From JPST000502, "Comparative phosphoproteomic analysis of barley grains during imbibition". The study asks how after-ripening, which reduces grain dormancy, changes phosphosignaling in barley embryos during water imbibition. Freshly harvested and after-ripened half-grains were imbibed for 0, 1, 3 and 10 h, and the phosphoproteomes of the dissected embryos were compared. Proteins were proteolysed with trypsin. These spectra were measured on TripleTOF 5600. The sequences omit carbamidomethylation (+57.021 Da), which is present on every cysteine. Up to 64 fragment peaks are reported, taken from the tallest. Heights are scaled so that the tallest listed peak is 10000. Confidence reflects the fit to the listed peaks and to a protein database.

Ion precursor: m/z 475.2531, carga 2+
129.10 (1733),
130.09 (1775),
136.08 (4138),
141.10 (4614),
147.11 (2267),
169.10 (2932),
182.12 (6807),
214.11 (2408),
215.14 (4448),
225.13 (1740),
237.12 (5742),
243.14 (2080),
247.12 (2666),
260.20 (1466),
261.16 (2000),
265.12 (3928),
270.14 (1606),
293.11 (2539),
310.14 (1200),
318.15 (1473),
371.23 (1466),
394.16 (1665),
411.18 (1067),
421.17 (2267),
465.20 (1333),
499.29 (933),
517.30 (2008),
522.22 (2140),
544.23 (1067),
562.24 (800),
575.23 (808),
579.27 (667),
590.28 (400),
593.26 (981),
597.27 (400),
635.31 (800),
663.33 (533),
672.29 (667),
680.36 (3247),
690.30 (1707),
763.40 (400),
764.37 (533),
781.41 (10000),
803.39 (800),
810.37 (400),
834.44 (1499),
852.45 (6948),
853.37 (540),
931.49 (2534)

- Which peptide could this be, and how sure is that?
  #1 PATYEQIK, probability 99%

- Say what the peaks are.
  y1 (147.11), y2 (260.20), y4 (517.30), y5 (680.36), y6 (781.41), y7 (852.45), b2 (169.10), b3 (270.14), b5 (562.24), b6 (690.30), b7 (803.39), y1-H2O (129.10), y1-NH3 (130.09), y3-NH3 (371.23), y4-H2O (499.29), y5-NH3 (663.33), y6-H2O (763.40), y6-NH3 (764.37), y7-H2O (834.44), b5-H2O (544.23), b6-H2O (672.29), a2 (141.10), int TY-CO (237.12), int TY (265.12), int YE (293.11), int YEQ (421.17), int ATYE (465.20), imm Y (136.08)

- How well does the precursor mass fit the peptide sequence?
  The calculated value is m/z 475.2531, and the resulting error is 0.0 ppm.

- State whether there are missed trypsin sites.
  It has none.

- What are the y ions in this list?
  y1, y2, y4, y5, y6 and y7.